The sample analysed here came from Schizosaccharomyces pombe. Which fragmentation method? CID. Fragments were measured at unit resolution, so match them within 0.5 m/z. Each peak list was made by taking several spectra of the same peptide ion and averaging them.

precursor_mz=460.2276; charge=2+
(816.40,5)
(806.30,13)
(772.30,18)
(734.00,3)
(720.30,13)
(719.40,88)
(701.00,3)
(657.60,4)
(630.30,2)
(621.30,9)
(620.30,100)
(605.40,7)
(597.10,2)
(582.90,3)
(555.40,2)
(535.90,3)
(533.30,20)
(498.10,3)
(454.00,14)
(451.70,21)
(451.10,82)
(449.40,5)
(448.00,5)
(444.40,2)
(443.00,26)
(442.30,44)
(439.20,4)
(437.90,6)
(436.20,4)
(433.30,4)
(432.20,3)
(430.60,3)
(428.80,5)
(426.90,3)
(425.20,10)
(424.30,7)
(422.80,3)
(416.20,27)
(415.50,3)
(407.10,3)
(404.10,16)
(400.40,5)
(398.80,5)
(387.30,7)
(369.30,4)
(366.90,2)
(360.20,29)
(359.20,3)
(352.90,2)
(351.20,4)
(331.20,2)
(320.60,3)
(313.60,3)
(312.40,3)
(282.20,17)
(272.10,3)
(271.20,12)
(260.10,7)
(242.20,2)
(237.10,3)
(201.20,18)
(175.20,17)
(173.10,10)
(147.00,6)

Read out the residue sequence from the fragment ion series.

The uncharged mass of the precursor at m/z 460.2276 (2+) is 918.441 Da.

Reading from the C-terminal end, the y series starts at water plus a proton (19.018):
y1 175.20: +156.18 = R
y(n) 533.30: +358.10 = a stretch of undetermined residues
y(n) 620.30: +87.00 = S
y(n) 719.40: +99.10 = V
y(n) 806.30: +86.90 = S
Last y ion to MH+: 113.15 = L/I

b ladder, starting at 1.007 for a proton, read from the N-terminus:
b2 201.20: +200.19 = a gap, perhaps A + E, or C + P, or L/I + S, or T + V
b(n) 387.30: +186.10 = a gap, perhaps W, or A + D, or E + G, or S + V
b(n) 630.30: +243.00 = a gap, perhaps D + K/Q, or E + N, or G + W, or R + S
The last b ion falls 271.14 short of MH+ minus water, which corresponds to a gap, perhaps D + R

Given the precursor mass, the b ion at 630.30 and the y ion at 175.20 break bonds that are 114.96 apart: D

What the steps support is LSVS{243.00}DR; they leave the rest open. Mass does not tell L from I, so L stands for either.

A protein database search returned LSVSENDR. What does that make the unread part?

EN weighs 243.086, for the gap of 243.00.
Whole peptide: calculated 918.441 Da, measured 918.441.

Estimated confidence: secure
Marked peaks:
| m/z | ion |
|---|---|
| 173.10 | a2 |
| 175.20 | y1 |
| 201.20 | b2 |
| 282.20 | b3-H2O |
| 360.20 | y6++ |
| 369.30 | b4-H2O |
| 387.30 | b4 |
| 404.10 | y3 or y7++ |
| 451.10 | parent-H2O++ |
| 533.30 | y4 |
| 620.30 | y5 |
| 621.30 | y5 iso1 |
| 630.30 | b6 |
| 719.40 | y6 |
| 720.30 | y6 iso1 |
| 806.30 | y7 |